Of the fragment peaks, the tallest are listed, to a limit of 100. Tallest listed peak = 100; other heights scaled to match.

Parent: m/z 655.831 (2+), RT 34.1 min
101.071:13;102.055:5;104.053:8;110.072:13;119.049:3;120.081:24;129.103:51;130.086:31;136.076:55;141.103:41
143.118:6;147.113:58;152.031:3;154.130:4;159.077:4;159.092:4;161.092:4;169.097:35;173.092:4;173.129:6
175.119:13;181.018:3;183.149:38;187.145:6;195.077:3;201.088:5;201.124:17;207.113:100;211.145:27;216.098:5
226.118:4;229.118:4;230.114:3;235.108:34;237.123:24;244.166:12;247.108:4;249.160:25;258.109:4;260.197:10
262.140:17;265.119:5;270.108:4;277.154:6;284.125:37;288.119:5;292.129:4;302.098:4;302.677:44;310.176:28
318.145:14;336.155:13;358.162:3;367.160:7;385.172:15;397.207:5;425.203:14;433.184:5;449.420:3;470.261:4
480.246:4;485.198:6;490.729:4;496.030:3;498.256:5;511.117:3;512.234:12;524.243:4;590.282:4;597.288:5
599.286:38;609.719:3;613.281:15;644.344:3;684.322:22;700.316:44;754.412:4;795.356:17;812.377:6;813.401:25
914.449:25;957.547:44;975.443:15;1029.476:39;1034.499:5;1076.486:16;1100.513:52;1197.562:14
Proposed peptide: LPADTISTSYDK, probability 0.99
Elemental formula: C57H91N13O22
Theoretical neutral mass: 1309.6402 Da
Share of listed intensity explained: 46%
Bonds covered: 11 of 11
Assigned peaks:
147.11,y1
136.08,immonium Y
1100.51,y10
129.10,y1-H2O
700.32,y6
1029.48,y9
183.15,a2
599.29,y11^2
284.13,int(PAD)
130.09,y1-NH3
211.15,b2
914.45,y8
813.40,y7
262.14,y2
385.17,int(PADT)
613.28,y5
425.20,y3
1197.56,y11
512.23,y4
498.26,b5
397.21,b4
288.12,int(ADT)
480.25,b5-H2O
590.28,y11-H2O^2
270.11,int(ADT-H2O)
470.26,a5

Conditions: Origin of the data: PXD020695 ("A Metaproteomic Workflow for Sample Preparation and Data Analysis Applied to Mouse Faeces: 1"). Recorded for this sample: organism: mouse gut metagenome; material: faeces. Proteins were proteolysed with trypsin. Measured on Q Exactive HF (HCD).